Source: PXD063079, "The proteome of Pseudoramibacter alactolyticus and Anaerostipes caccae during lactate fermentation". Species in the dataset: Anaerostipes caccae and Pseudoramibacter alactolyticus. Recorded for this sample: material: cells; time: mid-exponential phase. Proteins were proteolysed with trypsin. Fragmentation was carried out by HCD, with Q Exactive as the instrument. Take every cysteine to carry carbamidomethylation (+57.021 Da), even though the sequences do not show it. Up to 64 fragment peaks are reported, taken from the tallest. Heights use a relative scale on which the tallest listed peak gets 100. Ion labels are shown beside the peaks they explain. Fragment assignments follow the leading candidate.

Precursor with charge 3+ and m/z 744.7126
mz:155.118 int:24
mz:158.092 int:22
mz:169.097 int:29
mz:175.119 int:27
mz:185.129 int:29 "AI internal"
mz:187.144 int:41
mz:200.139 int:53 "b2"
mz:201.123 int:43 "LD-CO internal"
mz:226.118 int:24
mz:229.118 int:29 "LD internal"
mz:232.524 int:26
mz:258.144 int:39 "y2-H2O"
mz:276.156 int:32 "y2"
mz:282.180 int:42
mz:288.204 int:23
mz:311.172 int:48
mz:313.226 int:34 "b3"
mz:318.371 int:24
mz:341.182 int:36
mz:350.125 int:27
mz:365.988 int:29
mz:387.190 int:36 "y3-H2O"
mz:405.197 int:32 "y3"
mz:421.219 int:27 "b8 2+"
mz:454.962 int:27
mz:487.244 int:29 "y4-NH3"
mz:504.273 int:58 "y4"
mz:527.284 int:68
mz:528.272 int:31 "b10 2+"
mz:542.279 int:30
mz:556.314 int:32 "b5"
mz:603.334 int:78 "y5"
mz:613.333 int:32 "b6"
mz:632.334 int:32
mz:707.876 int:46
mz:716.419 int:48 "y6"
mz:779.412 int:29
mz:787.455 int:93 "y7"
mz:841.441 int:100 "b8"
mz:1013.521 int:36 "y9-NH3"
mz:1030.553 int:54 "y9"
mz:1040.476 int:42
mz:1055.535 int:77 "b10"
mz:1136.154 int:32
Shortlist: {"KAINEGLDVDM(+15.99)DQAIVVEEK": 0.99}
Modified residues: oxidation on M11 | Calculated mass: 2231.0991 Da | Precursor error: +7.5 ppm | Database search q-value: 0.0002 | Protein's organism: Anaerostipes caccae | Order not fixed by the main ion series: K1-A2, N4-E5, L7-D8, V9-D10, D12-Q13, E19-K20